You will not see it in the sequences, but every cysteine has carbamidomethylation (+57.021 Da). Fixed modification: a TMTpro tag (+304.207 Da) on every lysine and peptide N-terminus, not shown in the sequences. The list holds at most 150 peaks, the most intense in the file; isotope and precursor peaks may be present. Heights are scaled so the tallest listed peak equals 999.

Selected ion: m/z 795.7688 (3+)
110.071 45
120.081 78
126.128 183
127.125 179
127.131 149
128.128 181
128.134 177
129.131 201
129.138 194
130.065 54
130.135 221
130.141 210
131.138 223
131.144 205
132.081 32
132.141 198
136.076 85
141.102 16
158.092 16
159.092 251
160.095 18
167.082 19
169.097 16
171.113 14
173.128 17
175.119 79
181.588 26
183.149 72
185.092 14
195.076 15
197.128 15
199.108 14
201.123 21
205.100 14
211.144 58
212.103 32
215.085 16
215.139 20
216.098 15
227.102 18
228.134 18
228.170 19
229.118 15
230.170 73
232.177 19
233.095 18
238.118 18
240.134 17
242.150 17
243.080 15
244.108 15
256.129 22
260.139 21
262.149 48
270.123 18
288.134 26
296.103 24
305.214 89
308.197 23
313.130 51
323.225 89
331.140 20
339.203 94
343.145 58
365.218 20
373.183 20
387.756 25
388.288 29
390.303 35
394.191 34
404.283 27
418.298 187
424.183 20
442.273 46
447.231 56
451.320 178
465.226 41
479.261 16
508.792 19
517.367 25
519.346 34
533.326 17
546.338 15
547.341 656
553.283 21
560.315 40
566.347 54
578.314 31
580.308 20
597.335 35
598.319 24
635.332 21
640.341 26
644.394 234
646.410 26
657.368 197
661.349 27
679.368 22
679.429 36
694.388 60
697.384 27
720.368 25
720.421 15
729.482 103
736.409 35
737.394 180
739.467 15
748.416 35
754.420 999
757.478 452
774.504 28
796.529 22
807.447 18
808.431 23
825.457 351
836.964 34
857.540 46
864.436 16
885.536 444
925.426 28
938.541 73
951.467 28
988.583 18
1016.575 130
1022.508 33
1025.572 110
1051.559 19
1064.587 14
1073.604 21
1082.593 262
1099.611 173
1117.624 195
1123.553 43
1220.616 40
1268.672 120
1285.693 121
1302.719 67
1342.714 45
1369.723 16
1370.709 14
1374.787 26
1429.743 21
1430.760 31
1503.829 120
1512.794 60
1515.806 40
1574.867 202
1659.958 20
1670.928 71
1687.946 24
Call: LEPLQMTWGSLAPPLGNTR
Certainty: high, 99%
Modified residues: only the fixed ones | Mass error: -0.1 ppm | Intensity explained: 76% | Precursor neutral mass: 2384.285 Da | Order not fixed by the main ion series: G16-T18
Fragment matches:
126.128 → reporter
127.125 → reporter
127.131 → reporter
128.128 → reporter
128.134 → reporter
129.131 → reporter
129.138 → reporter
130.135 → reporter
130.141 → reporter
131.138 → reporter
131.144 → reporter
132.141 → reporter
141.102 → int(AP-CO)
158.092 → y1-NH3
159.092 → Imm-W
160.095 → Imm-W 13C
169.097 → int(AP)
171.113 → int(LG)
173.128 → int(SL-CO)
175.119 → y1
183.149 → int(PL-CO)
199.108 → int(EP-CO)
201.123 → int(SL)
205.100 → int(MT-CO)
211.144 → int(PL)
215.085 → int(MT-H2O)
216.098 → int(NT)
227.102 → int(EP)
233.095 → int(MT)
242.150 → int(LQ)
244.108 → int(WG)
260.139 → int(TW-CO)
270.123 → int(TW-H2O)
288.134 → int(TW)
305.214 → cleaved tag
308.197 → int(PPL)
313.130 → int(WGS-H2O)
331.140 → int(WGS)
339.203 → int(PLQ)
365.218 → int(PPLG)
373.183 → y3-NH3
390.303 → a1
418.298 → b1
447.231 → y4
479.261 → int(PPLGN)
519.346 → a2
547.341 → b2
560.315 → y5
580.308 → int(PPLGNT)
640.341 → y6-NH3
644.394 → b3
657.368 → y6
729.482 → a4
736.409 → y7-H2O
737.394 → y7-NH3
739.467 → b4-H2O
754.420 → y7
757.478 → b4
807.447 → y8-H2O
808.431 → y8-NH3
825.457 → y8
857.540 → a5
885.536 → b5
938.541 → y9
988.583 → a6
1016.575 → b6
1025.572 → y10
1064.587 → y11-H2O
1082.593 → y11
1099.611 → b7-H2O
1117.624 → b7
1268.672 → y12
1285.693 → b8-H2O
1342.714 → b9-H2O
1369.723 → y13
1429.743 → b10-H2O

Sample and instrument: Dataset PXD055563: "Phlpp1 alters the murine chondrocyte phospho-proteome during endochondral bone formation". Taxonomy: Mus musculus. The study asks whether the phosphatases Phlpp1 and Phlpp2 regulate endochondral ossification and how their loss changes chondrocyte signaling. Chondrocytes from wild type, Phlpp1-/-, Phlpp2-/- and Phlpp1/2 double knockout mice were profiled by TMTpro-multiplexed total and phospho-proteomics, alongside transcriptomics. Sample details: material: chondrocytes; extract: total protein (unenriched); fraction: 07. Proteins were cut into peptides with trypsin. The mass spectrometer was Orbitrap Fusion Lumos.